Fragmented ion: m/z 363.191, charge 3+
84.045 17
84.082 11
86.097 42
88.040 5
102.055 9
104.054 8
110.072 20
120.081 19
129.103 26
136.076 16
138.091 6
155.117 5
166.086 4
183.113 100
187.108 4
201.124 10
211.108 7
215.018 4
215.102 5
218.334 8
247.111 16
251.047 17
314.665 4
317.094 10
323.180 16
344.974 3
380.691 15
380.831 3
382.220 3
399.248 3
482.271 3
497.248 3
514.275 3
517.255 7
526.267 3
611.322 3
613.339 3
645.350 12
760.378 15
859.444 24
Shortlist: {"EVVDKRNPM": "very strong, 99%"}
Molecular formula: C45H78N14O15S
Backbone bonds with an ion: 5 of 8
Protein match: Lethal(3)malignant brain tumor-like protein 3 (L3MBTL3, Q96JM7)
Location: 482-490
Identified fragments:
247.111  y2 +PM
517.255  y4 +RN
645.350  y5 +K
323.180  y5 2+
760.378  y6 +D
380.691  y6 2+
859.444  y7 +V
314.665  y5-NH3 2+
211.108  b2-H2O
102.055  a1
201.124  a2
399.248  internal KRN
514.275  internal DKRN
84.045  immonium E-H2O
84.082  immonium K-NH3
88.040  immonium D
104.054  immonium M

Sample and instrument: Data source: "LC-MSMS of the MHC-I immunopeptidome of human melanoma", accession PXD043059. The biological material was derived from Homo sapiens. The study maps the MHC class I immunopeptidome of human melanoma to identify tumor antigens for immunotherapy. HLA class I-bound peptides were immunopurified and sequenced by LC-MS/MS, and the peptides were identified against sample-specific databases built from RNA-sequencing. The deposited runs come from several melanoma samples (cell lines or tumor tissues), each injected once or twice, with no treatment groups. Recorded for this sample: extract: MHC class I immunoprecipitated peptides. Note that the peptides were measured with no protease digestion. Mass spectrometer used: orbitrap.